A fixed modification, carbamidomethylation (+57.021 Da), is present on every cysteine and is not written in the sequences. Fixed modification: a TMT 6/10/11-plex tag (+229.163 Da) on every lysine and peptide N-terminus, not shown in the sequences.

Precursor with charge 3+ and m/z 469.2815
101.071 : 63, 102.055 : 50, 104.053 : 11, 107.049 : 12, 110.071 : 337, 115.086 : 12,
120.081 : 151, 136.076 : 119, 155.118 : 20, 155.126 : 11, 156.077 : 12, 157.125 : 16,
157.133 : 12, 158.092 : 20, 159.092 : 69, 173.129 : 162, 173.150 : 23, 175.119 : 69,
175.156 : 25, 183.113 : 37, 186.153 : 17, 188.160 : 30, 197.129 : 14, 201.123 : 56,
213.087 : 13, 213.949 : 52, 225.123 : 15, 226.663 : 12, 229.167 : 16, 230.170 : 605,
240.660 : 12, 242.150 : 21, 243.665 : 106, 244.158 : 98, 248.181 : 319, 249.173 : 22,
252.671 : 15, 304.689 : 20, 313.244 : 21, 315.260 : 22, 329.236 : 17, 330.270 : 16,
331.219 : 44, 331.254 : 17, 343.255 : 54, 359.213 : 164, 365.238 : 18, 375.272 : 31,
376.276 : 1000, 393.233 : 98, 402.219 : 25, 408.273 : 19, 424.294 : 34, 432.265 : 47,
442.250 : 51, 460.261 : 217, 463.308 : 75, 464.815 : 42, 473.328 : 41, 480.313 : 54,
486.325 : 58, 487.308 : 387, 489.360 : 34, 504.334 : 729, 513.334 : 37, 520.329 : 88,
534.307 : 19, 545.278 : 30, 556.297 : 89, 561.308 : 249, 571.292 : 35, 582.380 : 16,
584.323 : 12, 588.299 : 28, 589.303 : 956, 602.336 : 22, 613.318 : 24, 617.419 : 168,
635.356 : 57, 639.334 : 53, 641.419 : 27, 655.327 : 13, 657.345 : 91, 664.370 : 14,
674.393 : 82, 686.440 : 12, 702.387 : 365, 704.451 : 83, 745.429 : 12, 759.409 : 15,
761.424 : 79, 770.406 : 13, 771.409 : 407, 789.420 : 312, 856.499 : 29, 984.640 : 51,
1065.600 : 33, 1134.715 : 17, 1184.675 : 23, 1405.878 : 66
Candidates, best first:
1) ETELSLQK (firm, 99%)
Mods: only the fixed ones | Theoretical neutral mass: 1404.8230 Da | Precursor error: -0.2 ppm | Bond coverage: 7 of 7 | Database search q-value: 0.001 | Protein match: Tripartite motif-containing protein 29 (TRIM29, Q14134) | Protein positions: 268-275 | Order not shown by the fragments: none
Peak identities:
m/z 101.07: imm Q
m/z 102.06: imm E
m/z 173.13: internal LS-CO
m/z 183.11: internal LS-H2O
m/z 201.12: internal LS
m/z 230.17: whole tag
m/z 242.15: internal LQ
m/z 244.16: y(2)-NH3++
m/z 252.67: y(2)++
m/z 331.22: a(1)+
m/z 359.21: b(1)+
m/z 376.28: y(1)+
m/z 432.27: a(2)+
m/z 442.25: b(2)-H2O+
m/z 460.26: b(2)+
m/z 486.33: y(2)-H2O+
m/z 487.31: y(2)-NH3+
m/z 504.33: y(2)+
m/z 561.31: a(3)+
m/z 571.29: b(3)-H2O+
m/z 589.30: b(3)+
m/z 617.42: y(3)+
m/z 674.39: a(4)+
m/z 686.44: y(4)-H2O+
m/z 702.39: b(4)+
m/z 704.45: y(4)+
m/z 761.42: a(5)+
m/z 771.41: b(5)-H2O+
m/z 789.42: b(5)+

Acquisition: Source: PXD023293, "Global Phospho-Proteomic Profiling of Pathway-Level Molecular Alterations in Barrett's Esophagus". The sample comes from Homo sapiens. The sample: material: esophageal biopsy; multiplexed: Barrett's esophagus, paired adjacent normal and non-Barrett's control biopsies. The peptides result from digestion with trypsin. Instrument used: Q Exactive HF-X. Where isotope peaks gave a fragment's charge, it was converted to its singly charged m/z.